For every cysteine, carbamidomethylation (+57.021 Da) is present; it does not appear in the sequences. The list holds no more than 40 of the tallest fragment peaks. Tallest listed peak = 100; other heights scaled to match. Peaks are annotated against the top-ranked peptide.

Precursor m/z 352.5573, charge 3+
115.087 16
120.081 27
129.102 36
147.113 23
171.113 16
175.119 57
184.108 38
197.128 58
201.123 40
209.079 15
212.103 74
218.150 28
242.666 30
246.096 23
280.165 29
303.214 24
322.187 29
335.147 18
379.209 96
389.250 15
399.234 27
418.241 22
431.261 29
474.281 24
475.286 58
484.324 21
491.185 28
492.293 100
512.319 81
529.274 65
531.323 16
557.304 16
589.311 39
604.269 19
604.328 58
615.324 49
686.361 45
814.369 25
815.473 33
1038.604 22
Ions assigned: [(147.113, "y1"), (218.150, "y2"), (431.261, "y4"), (399.234, "b3"), (512.319, "b4"), (129.102, "y1-H2O"), (201.123, "y2-NH3"), (484.324, "a4")]
Top hit: LREIINVAK (secure)
Modifications: none; Elemental formula: C47H86N14O13; Calculated monoisotopic mass: 1054.6499 Da; Precursor mass error: +0.2 ppm; Matched intensity: 19%; Backbone bonds with an ion: 5 of 8; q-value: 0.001; Measured neutral mass: 1054.650 Da

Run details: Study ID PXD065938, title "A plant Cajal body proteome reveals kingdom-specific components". Sample origin: Nicotiana benthamiana. Experimental condition: material: leaf nuclear fractions and isolated Cajal bodies; extract: fluorescence-activated sorted nuclei and particles, crosslink reversed; method: label-free, Orbitrap Exploris 480, top20 HCD; pooled peak list. The proteins underwent trypsin digestion. The peak lists were processed by MaxQuant, which moves fragments of known charge to their 1+ m/z.